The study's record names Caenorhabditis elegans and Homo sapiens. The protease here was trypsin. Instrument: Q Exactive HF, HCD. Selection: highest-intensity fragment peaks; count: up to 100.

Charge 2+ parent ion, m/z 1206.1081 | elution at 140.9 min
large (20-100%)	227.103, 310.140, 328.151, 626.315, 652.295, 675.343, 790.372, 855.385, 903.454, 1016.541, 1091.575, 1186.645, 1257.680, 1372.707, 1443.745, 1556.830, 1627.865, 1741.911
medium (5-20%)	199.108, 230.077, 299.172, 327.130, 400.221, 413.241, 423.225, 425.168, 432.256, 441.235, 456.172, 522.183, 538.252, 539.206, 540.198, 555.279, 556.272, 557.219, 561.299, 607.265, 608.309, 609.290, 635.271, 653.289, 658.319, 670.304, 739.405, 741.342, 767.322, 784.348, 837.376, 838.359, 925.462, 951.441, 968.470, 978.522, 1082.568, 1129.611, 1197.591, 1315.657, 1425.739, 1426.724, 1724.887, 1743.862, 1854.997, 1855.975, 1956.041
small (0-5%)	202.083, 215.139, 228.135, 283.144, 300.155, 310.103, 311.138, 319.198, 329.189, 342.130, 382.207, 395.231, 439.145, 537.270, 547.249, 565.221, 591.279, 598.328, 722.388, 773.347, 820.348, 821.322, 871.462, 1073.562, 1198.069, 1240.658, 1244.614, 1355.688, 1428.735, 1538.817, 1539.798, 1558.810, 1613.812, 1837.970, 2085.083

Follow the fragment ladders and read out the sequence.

The precursor ion (m/z 1206.1081, charge 2+) has a neutral mass of 2410.202 Da.

y series, C-terminal residue first, counted from water plus a proton (19.018):
y 432.256: +413.238 = a stretch that the mass alone does not identify
y 561.299: +129.043 = E
y 675.343: +114.044 = N
y 790.372: +115.029 = D
y 903.454: +113.082 = L/I
y 1016.541: +113.087 = L/I
y 1186.645: +170.104 = a gap that could be A + V, or G + L/I
y 1257.680: +71.035 = A
y 1372.707: +115.027 = D
y 1443.745: +71.038 = A
y 1556.830: +113.085 = L/I
y 1627.865: +71.035 = A
y 1741.911: +114.046 = N
y 1854.997: +113.086 = L/I
y 1956.041: +101.044 = T
y 2085.083: +129.042 = E
The gap from the last y ion to the whole peptide (MH+) is 326.13, which corresponds to maybe Y + Y

In the b series, reading runs from the N-terminus and begins at a proton (1.007):
b2 230.077: +229.070 = a gap that could be D + N
b3 327.130: +97.053 = P
b4 456.172: +129.042 = E
b5 557.219: +101.047 = T
b6 670.304: +113.085 = L/I
b7 784.348: +114.044 = N
b8 855.385: +71.037 = A
b9 968.470: +113.085 = L/I

From these steps alone: <229.070>PETLNALADA<170.104>LLDNE<413.238>. Each L may be isoleucine.

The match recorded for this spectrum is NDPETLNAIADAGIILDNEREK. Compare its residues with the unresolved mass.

- ND: calculated 229.070, observed 229.070
- GI: calculated 170.106, observed 170.104
- REK: calculated 413.239, observed 413.238
Whole peptide: calculated 2410.198 Da, measured 2410.202.

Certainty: 99%
Interpreted peaks:
* 1443.745 = y13
* 1257.680 = y11
* 675.343 = y5
* 1741.911 = y16
* 1556.830 = y14
* 328.151 = PET internal
* 1091.575 = y20²⁺
* 1372.707 = y12
* 310.140 = PET-H2O internal
* 227.103 = PE internal
* 1627.865 = y15
* 1186.645 = y10
* 1016.541 = y8
* 903.454 = y7
* 626.315 = PETLNA internal
* 855.385 = b8
* 652.295 = b6-H2O
* 790.372 = y6
* 670.304 = b6
* 1854.997 = y17
* 557.219 = b5
* 432.256 = y3
* 838.359 = b8-NH3
* 555.279 = PETLN internal
* 539.206 = b5-H2O
* 441.235 = PETL internal
* 1724.887 = y16-NH3
* 230.077 = b2
* 327.130 = b3
* 1956.041 = y18
* 199.108 = PE-CO internal
* 400.221 = TLNA internal
* 299.172 = LNA internal
* 1426.724 = y13-NH3
* 968.470 = b9
* 456.172 = b4
* 540.198 = b5-NH3
* 784.348 = b7
* 1197.591 = precursor-NH3²⁺
* 1082.568 = y20-H2O²⁺
* 978.522 = y18²⁺
* 837.376 = b8-H2O
* 767.322 = b7-NH3
* 1425.739 = y13-H2O
* 561.299 = y4
* 658.319 = y5-NH3
* 951.441 = b9-NH3
* 439.145 = b4-NH3
* 300.155 = IAD internal
* 1355.688 = y12-NH3
* 202.083 = a2
* 342.130 = DPE internal
* 1539.798 = y14-NH3
* 1240.658 = y11-NH3
* 2085.083 = y19
* 215.139 = TL internal
* 228.135 = LN internal
* 1837.970 = y17-NH3
* 310.103 = b3-NH3
* 773.347 = y6-NH3
* 1538.817 = y14-H2O
* 871.462 = y16²⁺